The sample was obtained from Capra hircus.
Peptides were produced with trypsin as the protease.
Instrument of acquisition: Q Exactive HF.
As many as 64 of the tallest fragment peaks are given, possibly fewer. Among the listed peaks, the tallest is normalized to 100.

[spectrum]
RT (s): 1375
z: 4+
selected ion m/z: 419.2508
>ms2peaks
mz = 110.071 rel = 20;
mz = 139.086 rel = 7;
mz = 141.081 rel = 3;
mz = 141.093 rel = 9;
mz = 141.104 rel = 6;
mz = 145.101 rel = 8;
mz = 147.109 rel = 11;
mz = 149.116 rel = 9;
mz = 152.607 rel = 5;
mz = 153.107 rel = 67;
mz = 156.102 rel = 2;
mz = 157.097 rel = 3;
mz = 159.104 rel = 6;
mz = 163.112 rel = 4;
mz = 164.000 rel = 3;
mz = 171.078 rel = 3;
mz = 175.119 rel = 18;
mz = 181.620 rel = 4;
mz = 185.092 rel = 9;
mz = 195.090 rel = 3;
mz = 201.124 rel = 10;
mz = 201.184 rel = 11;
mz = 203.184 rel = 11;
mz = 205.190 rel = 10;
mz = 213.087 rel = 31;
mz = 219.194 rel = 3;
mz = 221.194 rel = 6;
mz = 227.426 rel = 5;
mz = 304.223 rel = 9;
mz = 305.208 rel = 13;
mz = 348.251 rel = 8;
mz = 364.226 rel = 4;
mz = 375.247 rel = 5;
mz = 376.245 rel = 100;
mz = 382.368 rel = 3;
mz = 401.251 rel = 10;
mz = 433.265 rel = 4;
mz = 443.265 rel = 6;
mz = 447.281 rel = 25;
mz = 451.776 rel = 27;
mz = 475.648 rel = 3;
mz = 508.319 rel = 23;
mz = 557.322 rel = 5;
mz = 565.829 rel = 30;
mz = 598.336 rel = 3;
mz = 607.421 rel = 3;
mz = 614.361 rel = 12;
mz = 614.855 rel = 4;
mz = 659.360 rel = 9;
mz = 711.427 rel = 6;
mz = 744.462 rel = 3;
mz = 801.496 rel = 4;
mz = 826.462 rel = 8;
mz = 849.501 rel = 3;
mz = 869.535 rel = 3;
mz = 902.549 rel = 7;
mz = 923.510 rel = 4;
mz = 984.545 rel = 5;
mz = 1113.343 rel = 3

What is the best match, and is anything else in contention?
#1 (itraq8)-AAPDITGHK(itraq8)R, probability 0.99

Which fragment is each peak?
175.119 y1
607.421 y2
801.496 y4
401.251 y4(2+)
902.549 y5
451.776 y5(2+)
508.319 y6(2+)
565.829 y7(2+)
614.361 y8(2+)
376.245 b1
447.281 b2
659.360 b4
364.226 y3-NH3(2+)
443.265 y5-NH3(2+)
557.322 y7-NH3(2+)
348.251 a1
185.092 internal PD-CO
213.087 internal PD
110.071 Imm-H

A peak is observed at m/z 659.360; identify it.
That's b4 at m/z 659.360, in other words the first 4 residues (AAPD), charge 1+.

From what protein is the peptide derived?
Neuroplastin (A0A8C2P4N9), residues 309 to 318; number of other genes with the same peptide: 10.

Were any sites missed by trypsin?
Cleavage did not occur after K9; the total is 1.

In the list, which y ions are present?
y1, y2, y4, y5, y6, y7 and y8.